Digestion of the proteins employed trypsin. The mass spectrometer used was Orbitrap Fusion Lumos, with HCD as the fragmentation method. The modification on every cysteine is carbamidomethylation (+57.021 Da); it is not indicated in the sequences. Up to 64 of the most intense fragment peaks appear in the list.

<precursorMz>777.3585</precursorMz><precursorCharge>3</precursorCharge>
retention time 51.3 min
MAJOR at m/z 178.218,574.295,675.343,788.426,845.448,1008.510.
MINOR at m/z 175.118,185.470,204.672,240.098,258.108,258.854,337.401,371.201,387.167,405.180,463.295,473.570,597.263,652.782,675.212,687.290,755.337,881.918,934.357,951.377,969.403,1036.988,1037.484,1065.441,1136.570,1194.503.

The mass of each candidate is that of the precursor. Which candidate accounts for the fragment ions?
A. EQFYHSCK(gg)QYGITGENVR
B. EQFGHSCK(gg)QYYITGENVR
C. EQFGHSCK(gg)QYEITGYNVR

Option A.

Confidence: 0.99
Identified fragments:
ion	m/z
y1	175.12
b2-H2O	240.10
b2	258.11
y3-NH3	371.20
b3-H2O	387.17
b3	405.18
y5	574.30
b9-H2O 2+	652.78
y6	675.34
b5-H2O	687.29
y7	788.43
y8	845.45
y14 2+	881.92
b7-H2O	934.36
y9	1008.51
y16 2+	1036.99
y16 2+ M+1	1037.48
y10	1136.57
b8	1194.50